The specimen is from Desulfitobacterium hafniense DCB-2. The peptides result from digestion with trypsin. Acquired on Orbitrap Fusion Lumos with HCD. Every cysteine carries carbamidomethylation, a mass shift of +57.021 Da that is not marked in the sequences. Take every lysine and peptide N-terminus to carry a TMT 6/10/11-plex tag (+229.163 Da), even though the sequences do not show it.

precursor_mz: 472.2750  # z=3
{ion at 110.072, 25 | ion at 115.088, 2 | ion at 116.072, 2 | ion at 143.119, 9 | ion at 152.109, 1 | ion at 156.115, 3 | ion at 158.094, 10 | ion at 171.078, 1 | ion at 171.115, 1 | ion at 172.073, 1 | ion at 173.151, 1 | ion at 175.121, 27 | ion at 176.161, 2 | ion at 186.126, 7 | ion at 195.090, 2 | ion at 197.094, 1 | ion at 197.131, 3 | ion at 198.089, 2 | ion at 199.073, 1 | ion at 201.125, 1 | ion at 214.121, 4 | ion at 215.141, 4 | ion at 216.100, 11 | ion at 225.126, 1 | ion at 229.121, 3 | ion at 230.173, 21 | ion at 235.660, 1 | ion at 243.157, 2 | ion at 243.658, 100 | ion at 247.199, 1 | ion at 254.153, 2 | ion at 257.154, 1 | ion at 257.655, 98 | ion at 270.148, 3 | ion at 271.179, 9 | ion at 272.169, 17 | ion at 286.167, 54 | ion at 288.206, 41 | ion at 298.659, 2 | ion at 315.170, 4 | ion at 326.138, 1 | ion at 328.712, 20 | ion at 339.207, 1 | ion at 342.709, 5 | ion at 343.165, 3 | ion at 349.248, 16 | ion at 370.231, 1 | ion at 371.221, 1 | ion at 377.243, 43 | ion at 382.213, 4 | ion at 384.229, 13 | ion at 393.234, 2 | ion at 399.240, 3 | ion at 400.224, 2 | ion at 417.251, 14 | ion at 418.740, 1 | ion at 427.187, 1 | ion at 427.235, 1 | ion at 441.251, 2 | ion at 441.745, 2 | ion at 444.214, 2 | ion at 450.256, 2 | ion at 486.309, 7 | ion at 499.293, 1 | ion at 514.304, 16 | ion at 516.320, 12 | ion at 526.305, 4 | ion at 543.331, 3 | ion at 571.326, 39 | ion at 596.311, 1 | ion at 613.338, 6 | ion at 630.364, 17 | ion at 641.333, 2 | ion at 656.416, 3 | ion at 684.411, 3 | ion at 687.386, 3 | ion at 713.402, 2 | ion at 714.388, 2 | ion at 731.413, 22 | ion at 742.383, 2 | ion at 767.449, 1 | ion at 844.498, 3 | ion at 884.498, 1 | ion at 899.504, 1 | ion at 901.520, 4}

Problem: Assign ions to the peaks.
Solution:
* 175.121 = y1 +R
* 288.206 = y2 +L
* 417.251 = y3 +E
* 516.320 = y4 +V
* 630.364 = y5 +N
* 731.413 = y6 +T
* 844.498 = y7 +L
* 901.520 = y8 +G
* 377.243 = b1 +F
* 514.304 = b2 +H
* 257.655 = b2++
* 571.326 = b3 +G
* 286.167 = b3++
* 684.411 = b4 +L
* 342.709 = b4++
* 393.234 = b5++ +T
* 899.504 = b6 +N
* 450.256 = b6++
* 158.094 = y1-NH3
* 271.179 = y2-NH3
* 399.240 = y3-H2O
* 400.224 = y3-NH3
* 499.293 = y4-NH3
* 613.338 = y5-NH3
* 713.402 = y6-H2O
* 714.388 = y6-NH3
* 884.498 = y8-NH3
* 767.449 = b5-H2O
* 384.229 = b5-H2O++
* 441.251 = b6-H2O++
* 441.745 = b6-NH3++
* 349.248 = a1
* 486.309 = a2
* 543.331 = a3
* 656.416 = a4
* 143.119 = internal GL-CO
* 171.115 = internal GL
* 186.126 = internal NV-CO
* 195.090 = internal HG
* 197.131 = internal LT-H2O
* 198.089 = internal TN-H2O
* 201.125 = internal VE-CO
* 214.121 = internal NV
* 215.141 = internal LT
* 216.100 = internal TN
* 229.121 = internal VE
* 315.170 = internal TNV
* 343.165 = internal NVE
* 444.214 = internal TNVE
* 110.072 = H immonium
* 230.173 = intact tag

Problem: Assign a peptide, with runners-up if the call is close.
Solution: FHGLTNVELR, almost certain, 99%

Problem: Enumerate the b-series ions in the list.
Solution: b1, b2, b3, b4, b5 and b6.

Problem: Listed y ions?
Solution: y1, y2, y3, y4, y5, y6, y7 and y8.